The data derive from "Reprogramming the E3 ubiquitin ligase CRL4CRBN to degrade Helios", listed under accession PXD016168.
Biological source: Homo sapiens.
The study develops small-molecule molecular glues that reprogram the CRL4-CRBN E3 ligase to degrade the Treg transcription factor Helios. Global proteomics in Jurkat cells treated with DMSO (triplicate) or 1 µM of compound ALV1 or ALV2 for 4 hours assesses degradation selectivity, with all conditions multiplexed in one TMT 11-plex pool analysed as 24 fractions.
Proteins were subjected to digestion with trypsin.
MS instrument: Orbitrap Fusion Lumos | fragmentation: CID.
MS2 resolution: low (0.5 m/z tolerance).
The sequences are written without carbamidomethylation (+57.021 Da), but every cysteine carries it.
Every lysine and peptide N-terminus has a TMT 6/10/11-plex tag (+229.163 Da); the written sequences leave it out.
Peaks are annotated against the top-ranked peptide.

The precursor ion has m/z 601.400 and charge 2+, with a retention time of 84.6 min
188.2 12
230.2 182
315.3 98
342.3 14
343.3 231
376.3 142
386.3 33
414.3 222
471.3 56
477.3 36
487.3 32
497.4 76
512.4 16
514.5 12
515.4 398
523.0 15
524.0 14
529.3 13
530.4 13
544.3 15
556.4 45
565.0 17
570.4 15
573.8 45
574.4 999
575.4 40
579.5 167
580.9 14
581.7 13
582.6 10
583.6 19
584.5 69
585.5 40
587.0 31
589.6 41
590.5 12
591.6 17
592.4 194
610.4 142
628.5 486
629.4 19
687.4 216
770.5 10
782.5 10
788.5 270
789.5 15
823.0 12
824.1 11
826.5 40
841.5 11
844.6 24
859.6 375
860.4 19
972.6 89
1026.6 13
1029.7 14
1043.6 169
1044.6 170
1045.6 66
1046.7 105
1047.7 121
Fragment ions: 376.3 y1 | 477.3 y2 | 574.4 y3 | 687.4 y4 | 788.5 y5 | 859.6 y6 | 343.3 b1 | 414.3 b2 | 515.4 b3 | 628.5 b4 | 826.5 b6 | 556.4 y3-18 | 497.4 b3-18 | 610.4 b4-18 | 315.3 a1 | 386.3 a2 | 487.3 a3 | 592.4 precursor-18^2 | 575.4 y3 iso1 | 629.4 b4 iso1 | 789.5 y5 iso1 | 860.4 y6 iso1
Proposed sequence: LATLPTK
Reliability: 0.99
Elemental formula: C50[13C]8H102N10[15N]2O14
Theoretical neutral mass: 1200.7848 Da
Source protein: Phosphatidylinositol 4-kinase beta (PI4KB, Q9UBF8)
Protein positions: 339-345
Protein's organism: Homo sapiens
Precursor neutral mass: 1200.785 Da
Order not shown by the fragments: none